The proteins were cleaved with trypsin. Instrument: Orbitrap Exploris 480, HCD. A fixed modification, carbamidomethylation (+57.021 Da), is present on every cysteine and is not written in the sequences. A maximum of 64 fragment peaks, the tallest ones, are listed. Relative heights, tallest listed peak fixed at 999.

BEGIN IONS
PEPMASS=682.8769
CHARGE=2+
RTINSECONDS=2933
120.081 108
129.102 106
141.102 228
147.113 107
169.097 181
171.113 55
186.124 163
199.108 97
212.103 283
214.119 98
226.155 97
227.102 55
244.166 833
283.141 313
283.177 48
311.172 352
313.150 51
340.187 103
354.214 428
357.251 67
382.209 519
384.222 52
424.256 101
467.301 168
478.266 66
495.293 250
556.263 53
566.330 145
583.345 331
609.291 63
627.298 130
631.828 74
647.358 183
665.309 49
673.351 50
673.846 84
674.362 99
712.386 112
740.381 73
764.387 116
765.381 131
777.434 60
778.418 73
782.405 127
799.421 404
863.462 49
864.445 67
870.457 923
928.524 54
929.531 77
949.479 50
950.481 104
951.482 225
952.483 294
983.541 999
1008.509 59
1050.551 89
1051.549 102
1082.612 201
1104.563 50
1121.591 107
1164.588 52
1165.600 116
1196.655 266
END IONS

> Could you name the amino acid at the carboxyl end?
The residue is lysine (K).

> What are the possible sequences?
APNVLASEPEIPK - very strong, 99%

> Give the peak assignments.
y1-H2O (129.102), a2 (141.102), y1 (147.113), b2 (169.097), int NV-CO (186.124), int EP-CO (199.108), int PN (212.103), int NV (214.119), y2-H2O (226.155), int EP (227.102), y2 (244.166), b3 (283.141), int PNV (311.172), int PEI (340.187), a4 (354.214), y3 (357.251), b4 (382.209), int PNVL (424.256), a5 (467.301), b5-NH3 (478.266), b5 (495.293), b6 (566.330), y5 (583.345), y12²⁺ (647.358), precursor-NH3²⁺ (674.362), y6 (712.386), b8-H2O (764.387), b8-NH3 (765.381), b8 (782.405), y7 (799.421), y8 (870.457), y9 (983.541), b10 (1008.509), y10 (1082.612), b11-NH3 (1104.563), b11 (1121.591), y11 (1196.655)

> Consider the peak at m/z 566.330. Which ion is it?
That's b6 at m/z 566.330, in other words the first 6 residues (APNVLA), charge 1+.

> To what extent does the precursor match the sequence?
The mass error is +3.3 ppm, as the calculated m/z is 682.8746.